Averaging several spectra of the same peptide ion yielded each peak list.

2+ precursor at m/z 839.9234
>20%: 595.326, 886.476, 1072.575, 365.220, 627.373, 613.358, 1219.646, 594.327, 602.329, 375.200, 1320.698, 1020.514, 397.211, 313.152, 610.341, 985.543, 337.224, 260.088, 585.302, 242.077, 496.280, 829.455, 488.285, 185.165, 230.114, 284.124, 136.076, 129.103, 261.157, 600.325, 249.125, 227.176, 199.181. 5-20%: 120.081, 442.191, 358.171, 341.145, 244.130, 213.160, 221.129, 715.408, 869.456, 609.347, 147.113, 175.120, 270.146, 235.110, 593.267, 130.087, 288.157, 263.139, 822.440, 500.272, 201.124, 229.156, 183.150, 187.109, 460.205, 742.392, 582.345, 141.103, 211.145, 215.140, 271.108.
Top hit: GDSVTFSVGNINLNGGK - confident, 99%
Modified residues: none | Matched intensity: 50% | Order not shown by the fragments: G1-S3
What each peak is: 147.113 -> y1; 261.157 -> y3; 375.200 -> y4; 488.285 -> y5; 602.329 -> y6; 715.408 -> y7; 829.455 -> y8; 886.476 -> y9; 985.543 -> y10; 1072.575 -> y11; 1219.646 -> y12; 1320.698 -> y13; 260.088 -> b3; 460.205 -> b5; 129.103 -> y1-H2O; 130.087 -> y1-NH3; 187.109 -> y2-NH3; 244.130 -> y3-NH3; 358.171 -> y4-NH3; 585.302 -> y6-NH3; 869.456 -> y9-NH3; 242.077 -> b3-H2O; 341.145 -> b4-H2O; 442.191 -> b5-H2O; 201.124 -> int(VT); 221.129 -> int(TF-CO); 235.110 -> int(FS); 249.125 -> int(TF); 270.146 -> int(SVT-H2O); 288.157 -> int(SVT); 120.081 -> Imm-F

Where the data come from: Sample: Escherichia coli. Tandem mass spectra were obtained by HCD.